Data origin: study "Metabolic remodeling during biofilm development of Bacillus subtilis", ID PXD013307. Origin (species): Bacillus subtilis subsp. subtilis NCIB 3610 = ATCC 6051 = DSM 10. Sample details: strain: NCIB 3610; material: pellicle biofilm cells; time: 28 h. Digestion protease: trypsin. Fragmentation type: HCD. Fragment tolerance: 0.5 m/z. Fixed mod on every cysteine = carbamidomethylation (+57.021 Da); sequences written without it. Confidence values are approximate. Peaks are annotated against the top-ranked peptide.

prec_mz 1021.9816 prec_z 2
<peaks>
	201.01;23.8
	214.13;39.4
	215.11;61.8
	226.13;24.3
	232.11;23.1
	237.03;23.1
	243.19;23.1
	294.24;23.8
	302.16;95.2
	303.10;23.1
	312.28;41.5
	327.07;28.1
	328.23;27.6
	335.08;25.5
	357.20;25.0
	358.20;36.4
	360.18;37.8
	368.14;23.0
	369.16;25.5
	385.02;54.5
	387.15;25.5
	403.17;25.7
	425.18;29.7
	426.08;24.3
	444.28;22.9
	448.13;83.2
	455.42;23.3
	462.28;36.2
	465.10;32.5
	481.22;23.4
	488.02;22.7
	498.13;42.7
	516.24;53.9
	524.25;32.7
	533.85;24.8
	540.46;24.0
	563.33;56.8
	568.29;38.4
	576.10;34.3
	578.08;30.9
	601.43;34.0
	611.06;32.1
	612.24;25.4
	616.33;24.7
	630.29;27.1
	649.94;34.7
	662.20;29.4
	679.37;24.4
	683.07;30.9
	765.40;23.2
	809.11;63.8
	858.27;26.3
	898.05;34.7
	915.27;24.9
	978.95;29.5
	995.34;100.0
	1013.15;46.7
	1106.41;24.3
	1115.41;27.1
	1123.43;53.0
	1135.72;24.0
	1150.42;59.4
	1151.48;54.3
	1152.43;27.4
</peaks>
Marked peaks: 335.08 is y(2)+ +CR | 448.13 is y(3)+ +L | 563.33 is y(4)+ +D | 662.20 is y(5)+ +V | 809.11 is y(6)+ +F | 995.34 is y(8)+ +GE | 1123.43 is y(9)+ +Q | 302.16 is b(3)+ +GED | 516.24 is b(5)+ +IT | 1106.41 is y(9)-NH3+ | 387.15 is a(4)+ | 488.02 is a(5)+ | 498.13 is b(5)-H2O+ or y(8)++ | 1013.15 is parent-H2O++
Ranked matches:
1. GEDITLYQQGEFVDLCR: 0.99
PTMs: only the fixed ones
Calculated mass: 2041.9415 Da
Backbone bonds with an ion: 9 of 16
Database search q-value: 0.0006
Protein match: Threonine--tRNA ligase 2 (thrZ, P18256)
Protein positions: 169-185
Species: Bacillus subtilis
Precursor neutral mass: 2041.949 Da
Stretches of unproven order: G1-D3, I4-T5, L6-Q8, G10-E11, C16-R17